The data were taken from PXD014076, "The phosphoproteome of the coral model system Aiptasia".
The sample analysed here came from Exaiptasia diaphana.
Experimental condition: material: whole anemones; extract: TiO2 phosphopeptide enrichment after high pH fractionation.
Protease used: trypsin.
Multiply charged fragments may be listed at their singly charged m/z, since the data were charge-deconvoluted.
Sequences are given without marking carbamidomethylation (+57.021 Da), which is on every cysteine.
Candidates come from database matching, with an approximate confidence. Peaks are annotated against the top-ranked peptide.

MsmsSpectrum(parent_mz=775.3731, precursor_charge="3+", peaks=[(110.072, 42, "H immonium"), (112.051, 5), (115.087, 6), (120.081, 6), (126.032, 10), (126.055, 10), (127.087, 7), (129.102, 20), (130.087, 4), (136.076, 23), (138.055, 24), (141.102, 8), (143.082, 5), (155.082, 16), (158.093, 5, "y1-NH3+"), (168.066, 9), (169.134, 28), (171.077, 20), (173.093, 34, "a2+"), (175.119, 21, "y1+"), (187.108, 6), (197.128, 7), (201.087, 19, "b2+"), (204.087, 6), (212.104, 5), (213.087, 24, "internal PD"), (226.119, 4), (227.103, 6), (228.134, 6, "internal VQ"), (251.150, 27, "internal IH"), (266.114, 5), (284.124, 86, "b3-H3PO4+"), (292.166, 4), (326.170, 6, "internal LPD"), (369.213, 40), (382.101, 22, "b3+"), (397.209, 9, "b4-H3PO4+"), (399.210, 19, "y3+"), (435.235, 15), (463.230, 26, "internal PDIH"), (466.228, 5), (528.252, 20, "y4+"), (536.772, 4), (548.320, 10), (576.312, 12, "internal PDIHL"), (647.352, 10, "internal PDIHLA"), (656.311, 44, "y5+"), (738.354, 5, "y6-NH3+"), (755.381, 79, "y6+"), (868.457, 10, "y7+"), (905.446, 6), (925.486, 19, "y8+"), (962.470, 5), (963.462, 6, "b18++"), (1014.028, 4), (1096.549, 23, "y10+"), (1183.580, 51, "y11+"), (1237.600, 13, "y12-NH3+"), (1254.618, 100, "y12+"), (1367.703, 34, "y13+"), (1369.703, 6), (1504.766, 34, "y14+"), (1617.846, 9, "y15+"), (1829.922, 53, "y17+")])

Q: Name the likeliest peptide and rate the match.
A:
* AET(ph)LPDIHLASGNGIVQESHR - 99%